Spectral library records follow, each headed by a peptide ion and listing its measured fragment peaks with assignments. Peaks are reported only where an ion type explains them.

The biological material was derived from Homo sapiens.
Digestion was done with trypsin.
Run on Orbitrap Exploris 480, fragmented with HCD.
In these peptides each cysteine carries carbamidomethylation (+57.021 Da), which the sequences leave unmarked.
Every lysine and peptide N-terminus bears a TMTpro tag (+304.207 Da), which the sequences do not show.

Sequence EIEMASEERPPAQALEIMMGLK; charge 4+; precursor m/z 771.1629
1043.53  100 "b16²⁺", 451.32  80 "y1", 922.46  76 "b14²⁺", 621.43  65 "y3", 886.94  44 "b13²⁺",
752.47  31 "y4", 676.38  26 "b3", 564.40  24 "y2", 979.00  22 "b15²⁺", 690.34  19 "b9²⁺",
822.91  17 "b12²⁺", 1100.07  16 "b17²⁺", 434.26  15 "b1", 305.21  12 "tag ion", 807.42  11 "b4",
547.34  9 "b2", 883.51  9 "y5", 878.46  9 "b5", 243.13  9 "internal IE", 185.13  5 "internal AL",
406.26  5 "a1", 157.13  5 "internal AL-CO", 735.44  4 "y4-NH3"
Reliability: almost certain

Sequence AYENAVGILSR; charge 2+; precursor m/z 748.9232
305.21  100 "tag ion", 376.25  94 "b1", 175.12  83 "y1", 136.08  46 "Imm-Y", 829.49  46 "y8",
1009.53  38 "b7", 853.44  35 "b5", 1121.60  31 "y10", 782.40  31 "b4", 348.26  25 "a1",
668.36  21 "b3", 245.12  19 "y2-NH3", 158.09  18 "y1-NH3", 545.34  17 "y5", 539.31  17 "b2",
112.09  16 "Imm-R-NH3", 715.45  15 "y7", 358.21  15 "y3-NH3", 644.41  15 "y6", 958.53  13 "y9",
262.15  12 "y2", 812.46  12 "y8-NH3", 478.19  11 "internal YENA", 952.50  10 "b6", 375.23  9 "y3"
Reliability: almost certain

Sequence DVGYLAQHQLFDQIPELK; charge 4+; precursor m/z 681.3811
451.32  100 "y1", 120.08  80 "Imm-F", 110.07  79 "Imm-H", 136.08  49 "Imm-Y", 658.85  46 "b9²⁺",
564.40  44 "y2", 305.21  39 "tag ion", 790.50  38 "y4", 227.10  36 "internal PE", 199.11  31 "internal PE-CO",
340.19  28 "internal IPE", 183.15  25 "internal IP-CO", 1051.57  23 "b7", 715.39  22 "b10²⁺", 739.39  22 "b4",
693.45  20 "y3", 846.44  19 "b12²⁺", 594.82  19 "b8²⁺", 395.75  18 "y4²⁺", 211.14  17 "internal IP",
923.52  13 "b6", 576.33  13 "b3", 852.48  12 "b5", 243.13  12 "internal EL", 420.24  10 "b1",
266.12  10 "internal QH"
Reliability: almost certain

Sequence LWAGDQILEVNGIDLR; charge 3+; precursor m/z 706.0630
288.20  100 "y2", 418.30  72 "b1", 975.52  65 "b6", 175.12  59 "y1", 604.38  56 "b2",
305.21  56 "tag ion", 847.46  48 "b5", 1028.57  45 "y9", 675.42  45 "b3", 244.09  43 "internal AGD",
915.49  40 "y8", 786.45  37 "y7", 687.38  31 "y6", 732.44  25 "b4", 343.16  20 "internal EVN",
390.30  18 "a1", 573.34  16 "y5", 947.53  13 "a6"
Reliability: almost certain